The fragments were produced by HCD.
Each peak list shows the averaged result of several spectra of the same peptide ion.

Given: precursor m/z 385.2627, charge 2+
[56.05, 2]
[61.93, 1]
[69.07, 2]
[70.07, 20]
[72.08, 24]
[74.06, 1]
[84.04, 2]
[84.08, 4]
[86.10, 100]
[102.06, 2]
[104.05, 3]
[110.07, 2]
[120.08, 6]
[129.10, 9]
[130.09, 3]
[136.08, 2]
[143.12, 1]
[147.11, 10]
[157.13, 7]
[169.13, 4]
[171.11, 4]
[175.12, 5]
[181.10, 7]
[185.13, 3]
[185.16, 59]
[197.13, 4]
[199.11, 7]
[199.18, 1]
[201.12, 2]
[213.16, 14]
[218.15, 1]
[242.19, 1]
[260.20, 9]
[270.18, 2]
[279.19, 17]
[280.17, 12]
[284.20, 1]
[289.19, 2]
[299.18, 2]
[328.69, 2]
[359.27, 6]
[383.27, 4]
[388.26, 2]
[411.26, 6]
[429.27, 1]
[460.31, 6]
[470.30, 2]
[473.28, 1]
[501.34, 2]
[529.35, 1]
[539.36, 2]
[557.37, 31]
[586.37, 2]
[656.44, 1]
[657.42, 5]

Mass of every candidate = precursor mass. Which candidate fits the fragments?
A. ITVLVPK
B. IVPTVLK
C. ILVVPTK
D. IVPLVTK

B, namely IVPTVLK. Tally of matched b and y ions: 2 for A, 9 for B, 2 for C and 6 for D.

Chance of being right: 99%
Peak assignments: 70.07 -> Imm-P, 72.08 -> Imm-V, 74.06 -> Imm-T, 84.08 -> Imm-K-NH3, 86.10 -> Imm-L/I, 129.10 -> y1-H2O, 130.09 -> y1-NH3, 147.11 -> y1, 169.13 -> internal VP-CO, 171.11 -> internal PT-CO, 181.10 -> internal PT-H2O, 185.16 -> a2, 197.13 -> internal VP, 199.11 -> internal PT, 201.12 -> internal TV, 213.16 -> b2, 242.19 -> y2-H2O, 260.20 -> y2, 270.18 -> y5-H2O++, 279.19 -> y5++, 359.27 -> y3, 383.27 -> a4, 411.26 -> b4, 460.31 -> y4, 539.36 -> y5-H2O, 557.37 -> y5, 656.44 -> y6